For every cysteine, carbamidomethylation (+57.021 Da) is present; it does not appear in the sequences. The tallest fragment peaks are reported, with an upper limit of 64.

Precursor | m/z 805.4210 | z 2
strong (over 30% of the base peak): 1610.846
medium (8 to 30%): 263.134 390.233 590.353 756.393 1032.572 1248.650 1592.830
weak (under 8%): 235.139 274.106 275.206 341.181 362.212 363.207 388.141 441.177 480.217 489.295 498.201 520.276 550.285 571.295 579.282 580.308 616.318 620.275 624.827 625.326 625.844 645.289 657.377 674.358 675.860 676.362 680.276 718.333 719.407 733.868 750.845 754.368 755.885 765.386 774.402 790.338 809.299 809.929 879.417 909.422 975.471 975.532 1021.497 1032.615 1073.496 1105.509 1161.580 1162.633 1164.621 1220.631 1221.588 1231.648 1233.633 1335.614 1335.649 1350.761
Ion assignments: y2 (275.206); y3 (390.233); y4 (489.295); y5 (590.353); y9 (975.532); y10 (1032.572); y12 (1248.650); y12++ (624.827); y13++ (674.358); y14++ (755.885); b2 (263.134); b3 (362.212); b12 (1220.631); b13 (1335.649); y12-NH3++ (616.318); b7-H2O (718.333); int(SEG) (274.106); y12++ 13C (625.326)
Possible peptides:
#1 VYVSEGTGNITVN[Deamidated]KK [98%]
Modified residues: deamidation on N13
Formula: C70H116N18O25
Share of listed intensity explained: 34%
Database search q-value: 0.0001
Protein match: Small ribosomal subunit protein uS9 (rpsI, A0A1M6R974)
Location: 17-31
Organism: Flavobacterium johnsoniae
Measured neutral mass: 1608.827 Da

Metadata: The sample was obtained from Flavobacterium johnsoniae. Conditions of this sample: medium: CYE medium. The digesting enzyme was trypsin. Acquired on timsTOF Pro.